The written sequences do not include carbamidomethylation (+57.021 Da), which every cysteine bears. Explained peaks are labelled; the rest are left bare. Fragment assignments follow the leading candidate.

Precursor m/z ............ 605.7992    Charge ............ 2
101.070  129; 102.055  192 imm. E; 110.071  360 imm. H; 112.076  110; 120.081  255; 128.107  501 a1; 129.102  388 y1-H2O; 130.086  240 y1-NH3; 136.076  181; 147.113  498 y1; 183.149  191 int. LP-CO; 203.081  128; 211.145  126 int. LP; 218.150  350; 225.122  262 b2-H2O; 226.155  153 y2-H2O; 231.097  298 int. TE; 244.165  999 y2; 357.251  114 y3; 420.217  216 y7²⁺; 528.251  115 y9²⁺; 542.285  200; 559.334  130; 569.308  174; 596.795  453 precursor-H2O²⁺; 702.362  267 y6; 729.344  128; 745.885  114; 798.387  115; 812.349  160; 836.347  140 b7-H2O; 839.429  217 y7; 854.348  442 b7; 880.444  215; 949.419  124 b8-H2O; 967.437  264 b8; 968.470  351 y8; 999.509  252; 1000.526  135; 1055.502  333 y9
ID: (ac)-LSEHTEDLPK
Certainty: very high
Mods: acetylation on the N-terminus | Formula: C52H83N13O20 | Calculated mass: 1209.5877 Da | Protein match: Negative elongation factor A (NELFA, Q9H3P2) | Location: 482-491 | Organism: Homo sapiens | Precursor neutral mass: 1209.584 Da | Order not fixed by the main ion series: T5-D7

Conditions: The specimen is from Homo sapiens. Proteins were digested with trypsin. Fragmentation mode: HCD.